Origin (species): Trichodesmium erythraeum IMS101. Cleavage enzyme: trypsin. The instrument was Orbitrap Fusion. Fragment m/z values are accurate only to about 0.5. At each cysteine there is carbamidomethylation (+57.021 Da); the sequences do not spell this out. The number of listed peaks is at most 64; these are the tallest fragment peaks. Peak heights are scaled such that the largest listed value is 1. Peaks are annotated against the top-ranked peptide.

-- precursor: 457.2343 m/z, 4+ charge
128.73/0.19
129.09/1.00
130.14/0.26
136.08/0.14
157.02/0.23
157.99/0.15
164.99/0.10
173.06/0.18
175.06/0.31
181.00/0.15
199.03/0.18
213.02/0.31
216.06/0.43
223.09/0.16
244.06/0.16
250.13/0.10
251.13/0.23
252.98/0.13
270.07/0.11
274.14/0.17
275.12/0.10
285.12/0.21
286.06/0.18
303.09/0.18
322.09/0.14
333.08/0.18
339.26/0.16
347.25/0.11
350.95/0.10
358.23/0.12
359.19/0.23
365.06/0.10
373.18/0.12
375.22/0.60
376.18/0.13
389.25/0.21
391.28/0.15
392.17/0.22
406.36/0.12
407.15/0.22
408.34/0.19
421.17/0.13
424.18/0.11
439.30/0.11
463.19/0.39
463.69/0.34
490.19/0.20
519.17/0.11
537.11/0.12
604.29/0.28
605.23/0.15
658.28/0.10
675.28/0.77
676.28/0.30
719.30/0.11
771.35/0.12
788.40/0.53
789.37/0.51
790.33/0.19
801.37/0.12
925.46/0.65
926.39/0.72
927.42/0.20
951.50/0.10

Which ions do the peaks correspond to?
y3++ +TTK at 175.06, b3 +AGR at 285.12, b5++ +FD at 274.14, b7++ +ET at 389.25, b8++ +F at 463.19, b6-H2O at 658.28, b2 or y1-H2O at 129.09, b9++ or a5 at 519.17, y13++ or y7-H2O at 771.35

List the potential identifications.
AGRFDETFIVM[+15.9949]PPTTK (very strong, 98%)

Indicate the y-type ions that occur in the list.
y3.

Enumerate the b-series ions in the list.
b3, b5, b7 and b8.

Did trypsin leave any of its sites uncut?
1 missed, following R3.

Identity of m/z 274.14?
Peak m/z 274.14 -> b5++: the first 5 residues (AGRFD), charge 2+.